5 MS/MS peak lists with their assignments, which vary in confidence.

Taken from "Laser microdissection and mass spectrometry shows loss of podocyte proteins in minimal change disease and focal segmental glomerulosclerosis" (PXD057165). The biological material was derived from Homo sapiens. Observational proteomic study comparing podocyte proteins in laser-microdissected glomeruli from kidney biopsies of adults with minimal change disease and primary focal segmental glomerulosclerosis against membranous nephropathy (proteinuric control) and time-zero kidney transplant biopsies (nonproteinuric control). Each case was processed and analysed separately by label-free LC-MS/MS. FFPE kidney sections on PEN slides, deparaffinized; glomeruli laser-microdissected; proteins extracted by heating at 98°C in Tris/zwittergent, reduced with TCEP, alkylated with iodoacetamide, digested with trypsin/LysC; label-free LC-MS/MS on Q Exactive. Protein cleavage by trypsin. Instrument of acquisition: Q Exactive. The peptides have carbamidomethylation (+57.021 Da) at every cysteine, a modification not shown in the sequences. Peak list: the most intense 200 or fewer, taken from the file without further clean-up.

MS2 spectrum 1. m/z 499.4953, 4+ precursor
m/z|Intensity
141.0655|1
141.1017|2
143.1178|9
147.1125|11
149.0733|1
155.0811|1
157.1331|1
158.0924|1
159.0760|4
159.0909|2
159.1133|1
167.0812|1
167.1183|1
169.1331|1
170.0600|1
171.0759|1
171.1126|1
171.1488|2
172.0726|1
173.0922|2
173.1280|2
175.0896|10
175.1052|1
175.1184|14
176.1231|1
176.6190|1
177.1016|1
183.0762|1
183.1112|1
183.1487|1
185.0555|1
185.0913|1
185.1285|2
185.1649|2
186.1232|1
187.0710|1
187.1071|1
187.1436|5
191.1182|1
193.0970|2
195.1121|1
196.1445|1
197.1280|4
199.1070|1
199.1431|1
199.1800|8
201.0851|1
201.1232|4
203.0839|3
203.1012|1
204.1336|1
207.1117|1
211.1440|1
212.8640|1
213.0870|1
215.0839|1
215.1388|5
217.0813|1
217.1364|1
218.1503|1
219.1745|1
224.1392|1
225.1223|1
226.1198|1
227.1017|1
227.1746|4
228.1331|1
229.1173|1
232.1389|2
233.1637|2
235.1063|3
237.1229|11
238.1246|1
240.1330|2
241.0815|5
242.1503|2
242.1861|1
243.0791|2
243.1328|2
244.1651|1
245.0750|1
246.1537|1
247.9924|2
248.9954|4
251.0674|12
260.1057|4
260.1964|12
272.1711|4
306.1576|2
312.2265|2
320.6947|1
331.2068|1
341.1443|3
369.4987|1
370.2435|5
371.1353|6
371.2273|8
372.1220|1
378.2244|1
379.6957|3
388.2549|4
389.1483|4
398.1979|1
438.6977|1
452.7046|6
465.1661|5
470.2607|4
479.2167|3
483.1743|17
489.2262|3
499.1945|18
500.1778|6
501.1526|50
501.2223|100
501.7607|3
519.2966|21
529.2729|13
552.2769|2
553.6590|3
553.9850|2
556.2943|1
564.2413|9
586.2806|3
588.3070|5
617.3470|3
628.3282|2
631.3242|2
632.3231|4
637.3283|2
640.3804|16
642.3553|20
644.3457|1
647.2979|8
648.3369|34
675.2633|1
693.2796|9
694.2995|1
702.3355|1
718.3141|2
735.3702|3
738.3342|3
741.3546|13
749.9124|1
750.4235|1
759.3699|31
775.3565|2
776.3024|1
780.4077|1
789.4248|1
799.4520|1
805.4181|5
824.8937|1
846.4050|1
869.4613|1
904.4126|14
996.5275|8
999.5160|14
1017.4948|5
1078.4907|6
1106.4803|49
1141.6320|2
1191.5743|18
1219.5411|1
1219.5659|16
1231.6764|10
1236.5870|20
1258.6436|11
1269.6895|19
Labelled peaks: y1 (147.1125) | y2 (260.1964) | y3 (388.2549) | y4 (519.2966) | y5 (648.3369) | b2 (203.0839) | b6 (718.3141) | b7 (846.4050) | b8^2+ (489.2262) | b9 (1106.4803) | b9^3+ (369.4987) | b10 (1219.5659) | y2-18 (242.1861) | y3-18 (370.2435) | y3-17 (371.2273) | y6-17 (759.3699) | y6-18^2+ (379.6957) | a2 (175.0896) | a9 (1078.4907) | a10 (1191.5743) | internal-QEM-18 (371.1353) | internal-QEM (389.1483)
Assignment: AMK[Methyl]DEEKMELQEMQLK
Match confidence: 0.30
Next best: AMK[Methyl]DEEKMEIQEMQLK (0.30); AMKDEEK[Methyl]MELQEMQLK (0.05); AMKDEE[Methyl]KMELQEMQLK (0.05)

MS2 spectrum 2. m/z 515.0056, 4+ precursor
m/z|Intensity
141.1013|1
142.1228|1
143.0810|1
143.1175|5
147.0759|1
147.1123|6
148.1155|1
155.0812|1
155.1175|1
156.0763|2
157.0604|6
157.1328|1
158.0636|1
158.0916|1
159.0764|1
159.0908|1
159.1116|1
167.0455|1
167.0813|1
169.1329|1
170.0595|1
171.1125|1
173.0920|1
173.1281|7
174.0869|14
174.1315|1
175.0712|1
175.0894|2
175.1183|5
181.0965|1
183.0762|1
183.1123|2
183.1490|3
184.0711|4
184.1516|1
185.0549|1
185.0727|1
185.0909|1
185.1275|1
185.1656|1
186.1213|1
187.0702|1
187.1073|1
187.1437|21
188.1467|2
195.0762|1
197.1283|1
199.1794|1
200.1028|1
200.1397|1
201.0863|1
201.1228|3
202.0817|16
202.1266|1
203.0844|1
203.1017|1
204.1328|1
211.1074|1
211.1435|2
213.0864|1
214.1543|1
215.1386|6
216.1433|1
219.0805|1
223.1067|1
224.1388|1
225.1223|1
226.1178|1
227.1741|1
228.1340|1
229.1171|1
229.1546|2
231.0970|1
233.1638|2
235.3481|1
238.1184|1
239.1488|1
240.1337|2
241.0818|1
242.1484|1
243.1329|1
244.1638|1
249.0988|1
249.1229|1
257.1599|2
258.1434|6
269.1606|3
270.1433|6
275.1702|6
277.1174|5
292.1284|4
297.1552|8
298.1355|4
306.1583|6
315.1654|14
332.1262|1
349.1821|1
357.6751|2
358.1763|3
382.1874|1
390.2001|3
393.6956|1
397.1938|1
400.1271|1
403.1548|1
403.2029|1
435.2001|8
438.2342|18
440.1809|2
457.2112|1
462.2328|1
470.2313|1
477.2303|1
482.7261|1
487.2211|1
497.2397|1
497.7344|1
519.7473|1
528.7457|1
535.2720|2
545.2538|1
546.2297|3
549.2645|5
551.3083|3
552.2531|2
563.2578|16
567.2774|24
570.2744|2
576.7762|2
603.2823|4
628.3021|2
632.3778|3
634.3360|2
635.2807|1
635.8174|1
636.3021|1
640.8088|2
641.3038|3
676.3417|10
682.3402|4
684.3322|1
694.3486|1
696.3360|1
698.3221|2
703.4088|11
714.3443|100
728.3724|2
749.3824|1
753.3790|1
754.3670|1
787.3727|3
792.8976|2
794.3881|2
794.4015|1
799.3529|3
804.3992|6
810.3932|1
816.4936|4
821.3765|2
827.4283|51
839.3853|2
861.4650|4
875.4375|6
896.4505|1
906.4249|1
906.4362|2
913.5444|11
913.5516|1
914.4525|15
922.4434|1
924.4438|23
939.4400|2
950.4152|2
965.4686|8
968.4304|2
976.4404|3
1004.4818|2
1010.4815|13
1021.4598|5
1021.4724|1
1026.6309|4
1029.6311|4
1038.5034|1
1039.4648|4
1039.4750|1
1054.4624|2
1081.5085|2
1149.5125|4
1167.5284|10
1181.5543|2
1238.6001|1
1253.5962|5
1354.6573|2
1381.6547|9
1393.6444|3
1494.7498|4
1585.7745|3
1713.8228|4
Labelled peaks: y1 (175.1183) | y2 (306.1583) | y3 (435.2001) | y4 (563.2578) | y5 (676.3417) | y6 (804.3992) | y7 (875.4375) | y8 (1004.4818) | y11^3+ (462.2328) | y12^2+ (728.3724) | y13^2+ (792.8976) | y14 (1713.8228) | b2 (215.1386) | b11 (1253.5962) | b12 (1381.6547) | b13 (1494.7498) | b16^3+ (628.3021) | y1-17 (158.0916) | y4-18 (545.2538) | y4-17 (546.2297) | y6-17 (787.3727) | y6-18^2+ (393.6956) | y11-17^2+ (684.3322) | b2-18 (197.1283) | a2 (187.1437) | a2 isotope (188.1467) | b2 isotope (216.1433)
Assignment: TLEEEAK[Methyl]THEAQIQEMR
Match confidence: 0.80

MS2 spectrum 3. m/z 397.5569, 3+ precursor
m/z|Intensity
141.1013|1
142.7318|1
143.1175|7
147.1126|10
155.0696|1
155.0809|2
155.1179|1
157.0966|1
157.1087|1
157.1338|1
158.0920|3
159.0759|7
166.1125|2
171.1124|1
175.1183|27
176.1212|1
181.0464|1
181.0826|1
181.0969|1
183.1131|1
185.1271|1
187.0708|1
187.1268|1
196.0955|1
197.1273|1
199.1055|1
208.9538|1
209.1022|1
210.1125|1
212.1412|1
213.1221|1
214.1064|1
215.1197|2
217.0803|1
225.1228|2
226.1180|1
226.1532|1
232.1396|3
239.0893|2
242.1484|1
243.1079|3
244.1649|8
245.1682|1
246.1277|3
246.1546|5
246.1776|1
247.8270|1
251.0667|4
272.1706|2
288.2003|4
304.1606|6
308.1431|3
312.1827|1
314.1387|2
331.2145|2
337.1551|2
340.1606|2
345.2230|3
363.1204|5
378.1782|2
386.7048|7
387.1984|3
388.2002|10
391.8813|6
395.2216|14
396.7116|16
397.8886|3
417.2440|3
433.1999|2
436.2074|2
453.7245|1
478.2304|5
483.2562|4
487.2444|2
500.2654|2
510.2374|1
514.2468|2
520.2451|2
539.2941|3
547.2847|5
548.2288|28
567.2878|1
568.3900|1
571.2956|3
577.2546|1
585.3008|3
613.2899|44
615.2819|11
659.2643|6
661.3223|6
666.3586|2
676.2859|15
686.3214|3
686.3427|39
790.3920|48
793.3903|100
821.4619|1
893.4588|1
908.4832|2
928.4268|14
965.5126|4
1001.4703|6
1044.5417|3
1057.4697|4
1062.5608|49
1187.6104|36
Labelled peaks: no ion series assigned
Assignment: unidentified

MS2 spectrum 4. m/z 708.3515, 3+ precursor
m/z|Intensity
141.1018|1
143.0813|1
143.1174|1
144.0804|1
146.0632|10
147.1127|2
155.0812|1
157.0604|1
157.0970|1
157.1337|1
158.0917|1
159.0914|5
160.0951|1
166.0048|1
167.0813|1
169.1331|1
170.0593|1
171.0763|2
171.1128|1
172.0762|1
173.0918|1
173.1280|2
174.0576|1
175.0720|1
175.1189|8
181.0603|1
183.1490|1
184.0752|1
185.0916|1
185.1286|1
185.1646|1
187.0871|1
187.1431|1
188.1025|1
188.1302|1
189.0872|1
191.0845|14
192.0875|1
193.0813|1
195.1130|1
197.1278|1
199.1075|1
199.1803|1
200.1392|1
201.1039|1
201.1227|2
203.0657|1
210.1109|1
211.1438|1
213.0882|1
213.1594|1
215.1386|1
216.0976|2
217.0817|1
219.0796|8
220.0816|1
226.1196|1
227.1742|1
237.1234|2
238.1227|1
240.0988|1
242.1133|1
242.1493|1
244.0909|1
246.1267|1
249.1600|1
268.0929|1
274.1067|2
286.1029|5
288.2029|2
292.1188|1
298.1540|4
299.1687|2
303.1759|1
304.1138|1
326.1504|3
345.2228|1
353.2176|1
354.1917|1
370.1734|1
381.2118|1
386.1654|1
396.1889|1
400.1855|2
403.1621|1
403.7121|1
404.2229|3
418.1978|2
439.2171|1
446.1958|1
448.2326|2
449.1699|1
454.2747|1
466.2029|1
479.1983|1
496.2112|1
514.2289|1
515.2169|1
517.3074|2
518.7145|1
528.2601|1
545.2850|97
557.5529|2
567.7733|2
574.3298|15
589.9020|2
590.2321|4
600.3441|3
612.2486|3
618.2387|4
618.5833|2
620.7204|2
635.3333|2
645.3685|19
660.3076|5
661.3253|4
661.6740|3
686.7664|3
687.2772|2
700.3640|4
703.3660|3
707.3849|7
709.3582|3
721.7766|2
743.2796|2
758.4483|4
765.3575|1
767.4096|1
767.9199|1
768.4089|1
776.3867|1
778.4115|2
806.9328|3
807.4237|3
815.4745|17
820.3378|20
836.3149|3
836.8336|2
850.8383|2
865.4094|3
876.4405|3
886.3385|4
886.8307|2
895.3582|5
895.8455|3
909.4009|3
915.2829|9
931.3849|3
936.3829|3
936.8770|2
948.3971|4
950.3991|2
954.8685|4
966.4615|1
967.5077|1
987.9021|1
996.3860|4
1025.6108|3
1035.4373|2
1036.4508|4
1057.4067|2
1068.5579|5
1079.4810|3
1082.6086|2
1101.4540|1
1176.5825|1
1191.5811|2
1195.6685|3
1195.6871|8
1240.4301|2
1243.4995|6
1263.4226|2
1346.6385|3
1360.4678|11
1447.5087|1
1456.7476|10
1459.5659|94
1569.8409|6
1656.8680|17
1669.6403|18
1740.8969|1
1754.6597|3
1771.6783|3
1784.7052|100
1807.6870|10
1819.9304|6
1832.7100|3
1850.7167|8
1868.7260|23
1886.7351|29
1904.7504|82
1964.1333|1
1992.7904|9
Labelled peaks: no ion series assigned
Assignment: no reliable match

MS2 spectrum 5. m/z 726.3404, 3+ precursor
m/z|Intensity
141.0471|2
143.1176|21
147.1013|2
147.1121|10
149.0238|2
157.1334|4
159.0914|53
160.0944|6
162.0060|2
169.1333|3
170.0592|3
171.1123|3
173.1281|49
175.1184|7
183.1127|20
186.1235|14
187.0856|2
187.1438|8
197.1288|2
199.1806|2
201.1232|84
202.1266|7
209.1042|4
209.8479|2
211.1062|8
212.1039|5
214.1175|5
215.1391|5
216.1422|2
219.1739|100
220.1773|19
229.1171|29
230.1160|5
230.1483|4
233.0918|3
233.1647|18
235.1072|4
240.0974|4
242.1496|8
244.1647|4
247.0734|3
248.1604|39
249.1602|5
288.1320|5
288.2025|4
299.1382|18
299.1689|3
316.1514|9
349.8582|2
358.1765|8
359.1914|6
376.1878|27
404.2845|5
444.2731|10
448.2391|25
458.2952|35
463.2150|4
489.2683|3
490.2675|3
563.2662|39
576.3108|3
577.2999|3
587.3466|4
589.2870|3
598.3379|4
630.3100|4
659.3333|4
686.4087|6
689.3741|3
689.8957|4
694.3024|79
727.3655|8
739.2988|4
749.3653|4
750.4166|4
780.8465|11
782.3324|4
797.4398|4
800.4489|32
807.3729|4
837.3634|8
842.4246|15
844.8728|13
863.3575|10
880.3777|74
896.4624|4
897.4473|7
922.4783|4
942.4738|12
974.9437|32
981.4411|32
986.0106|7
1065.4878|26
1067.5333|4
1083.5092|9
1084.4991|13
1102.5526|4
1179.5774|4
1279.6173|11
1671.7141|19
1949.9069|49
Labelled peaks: y1 (147.1121) | y2 (248.1604) | y4 (448.2391) | y5 (563.2662) | y6 (694.3024) | y7 (880.3777) | y8 (981.4411) | y13^2+ (780.8465) | y14^2+ (844.8728) | y16^2+ (974.9437) | b2 (229.1171) | b3 (376.1878) | b4 (489.2683) | b9 (1083.5092) | y2-18 (230.1483) | y3-18 (359.1914) | y7-17 (863.3575) | y14-17 (1671.7141) | b2-18 (211.1062) | b3-18 (358.1765) | b9-18 (1065.4878) | b11-18 (1279.6173) | a2 (201.1232) | internal-TL-28 (187.1438) | internal-TL-18 (197.1288) | internal-TL (215.1391) | internal-IQ (242.1496) | internal-MD (247.0734) | internal-TW (288.1320) | internal-FIQT (490.2675) | imm W (159.0914) | imm W isotope (160.0944) | a2 isotope (202.1266)
Assignment: EVFIQTLDDLTWMDAETK, carrying a sodium ion in place of a proton (+21.982 Da) at an undetermined site
Match confidence: 0.90